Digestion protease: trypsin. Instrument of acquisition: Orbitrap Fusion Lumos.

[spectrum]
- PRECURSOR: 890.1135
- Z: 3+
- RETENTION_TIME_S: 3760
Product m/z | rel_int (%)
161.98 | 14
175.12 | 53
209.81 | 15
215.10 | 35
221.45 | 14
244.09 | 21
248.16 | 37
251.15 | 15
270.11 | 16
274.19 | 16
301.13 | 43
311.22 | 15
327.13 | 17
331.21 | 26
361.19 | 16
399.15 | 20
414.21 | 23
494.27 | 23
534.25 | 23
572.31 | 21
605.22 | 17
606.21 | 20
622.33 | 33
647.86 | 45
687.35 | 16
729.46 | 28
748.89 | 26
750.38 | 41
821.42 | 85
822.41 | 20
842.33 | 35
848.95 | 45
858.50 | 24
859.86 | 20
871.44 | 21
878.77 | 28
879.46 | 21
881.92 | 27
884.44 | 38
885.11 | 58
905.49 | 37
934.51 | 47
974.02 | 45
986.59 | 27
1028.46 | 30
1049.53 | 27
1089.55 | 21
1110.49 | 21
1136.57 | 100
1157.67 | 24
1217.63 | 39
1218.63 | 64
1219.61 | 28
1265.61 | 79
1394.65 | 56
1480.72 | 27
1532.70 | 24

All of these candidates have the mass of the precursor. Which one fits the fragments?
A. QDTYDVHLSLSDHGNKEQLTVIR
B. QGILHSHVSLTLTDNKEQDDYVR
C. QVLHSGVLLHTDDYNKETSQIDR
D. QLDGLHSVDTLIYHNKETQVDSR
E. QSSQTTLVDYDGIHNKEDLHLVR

Answer: A

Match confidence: confident
Interpreted peaks:
175.12 → y1
729.46 → y6
858.50 → y7
986.59 → y8
1157.67 → y10
647.86 → y11^2+
748.89 → y13^2+
848.95 → y15^2+
905.49 → y16^2+
974.02 → y17^2+
244.09 → b2
327.13 → b3-H2O
605.22 → b5-H2O
606.21 → b5-NH3
842.33 → b7-NH3
884.44 → precursor-NH3^3+
Another precursor seems to contribute: VDATEESDLAQQYGVR, 2+, precursor 890.92. Ions: b2 215.10, y3 331.21, y4 494.27, y5 622.33, y7 821.42, y8 934.51, y9 1049.53, y10 1136.57, y11 1265.61, y12 1394.65